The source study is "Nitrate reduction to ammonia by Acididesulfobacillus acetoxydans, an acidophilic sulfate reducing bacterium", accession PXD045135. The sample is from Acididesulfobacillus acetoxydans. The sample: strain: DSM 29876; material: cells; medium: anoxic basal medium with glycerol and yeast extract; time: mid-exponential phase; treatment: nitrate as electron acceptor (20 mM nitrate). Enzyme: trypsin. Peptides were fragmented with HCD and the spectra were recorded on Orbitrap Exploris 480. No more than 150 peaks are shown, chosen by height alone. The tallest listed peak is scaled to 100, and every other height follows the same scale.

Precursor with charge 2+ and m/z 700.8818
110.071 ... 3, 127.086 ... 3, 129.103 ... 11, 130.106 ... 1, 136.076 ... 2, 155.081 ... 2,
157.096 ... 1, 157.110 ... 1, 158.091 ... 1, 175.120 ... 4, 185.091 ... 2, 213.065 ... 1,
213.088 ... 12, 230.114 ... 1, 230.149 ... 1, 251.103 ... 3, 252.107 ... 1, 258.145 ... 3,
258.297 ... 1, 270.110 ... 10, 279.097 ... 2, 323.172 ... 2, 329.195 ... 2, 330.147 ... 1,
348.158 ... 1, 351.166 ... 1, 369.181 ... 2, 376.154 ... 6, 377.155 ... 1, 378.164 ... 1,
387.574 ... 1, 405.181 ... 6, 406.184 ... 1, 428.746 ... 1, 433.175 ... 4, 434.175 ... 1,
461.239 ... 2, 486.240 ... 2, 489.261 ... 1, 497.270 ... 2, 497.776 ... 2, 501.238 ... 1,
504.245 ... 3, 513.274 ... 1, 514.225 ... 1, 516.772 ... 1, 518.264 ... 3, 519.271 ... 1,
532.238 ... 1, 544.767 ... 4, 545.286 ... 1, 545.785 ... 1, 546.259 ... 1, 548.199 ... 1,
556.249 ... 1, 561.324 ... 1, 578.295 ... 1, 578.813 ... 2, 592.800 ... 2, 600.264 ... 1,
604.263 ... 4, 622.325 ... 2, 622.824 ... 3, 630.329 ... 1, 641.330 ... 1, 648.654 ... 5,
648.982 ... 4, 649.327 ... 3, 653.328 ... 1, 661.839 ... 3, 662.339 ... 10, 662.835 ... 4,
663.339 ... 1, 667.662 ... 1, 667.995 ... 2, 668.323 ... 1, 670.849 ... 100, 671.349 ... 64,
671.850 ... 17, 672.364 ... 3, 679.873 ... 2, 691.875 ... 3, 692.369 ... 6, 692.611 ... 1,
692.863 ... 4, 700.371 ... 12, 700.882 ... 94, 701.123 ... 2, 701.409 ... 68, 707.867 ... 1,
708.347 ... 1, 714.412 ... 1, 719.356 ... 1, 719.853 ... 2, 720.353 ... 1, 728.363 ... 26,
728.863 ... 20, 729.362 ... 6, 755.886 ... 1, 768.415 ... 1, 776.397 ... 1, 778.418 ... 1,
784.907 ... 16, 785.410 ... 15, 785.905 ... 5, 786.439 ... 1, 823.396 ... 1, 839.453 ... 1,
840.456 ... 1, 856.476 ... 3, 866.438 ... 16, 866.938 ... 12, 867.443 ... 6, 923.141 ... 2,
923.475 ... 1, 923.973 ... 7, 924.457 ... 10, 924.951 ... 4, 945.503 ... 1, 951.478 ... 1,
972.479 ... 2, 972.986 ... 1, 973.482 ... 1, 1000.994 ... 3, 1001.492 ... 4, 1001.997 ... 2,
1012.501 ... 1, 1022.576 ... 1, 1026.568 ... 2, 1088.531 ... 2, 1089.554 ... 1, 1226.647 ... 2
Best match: RLQELGLSEAER
Confidence in the match: strong, 90%
Calculated monoisotopic mass: 1399.7419 Da; Precursor mass error: +5.1 ppm; Intensity explained: 15%; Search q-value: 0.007; From protein: DNA repair protein RecN (DEACI_2525, A0A8S0XY97); Protein positions: 174-185; Organism: Acididesulfobacillus acetoxydans; Precursor neutral mass: 1399.749 Da; Order not fixed by the main ion series: R1-S8, A10-E11
Identified fragments:
precursor^2: 700.882
precursor-NH3^2: 692.369
y1: 175.120
precursor-H2O^2: 691.875
y4: 504.245
b11: 1226.647
b9: 1026.568
y1-NH3: 158.091
y1-H2O: 157.110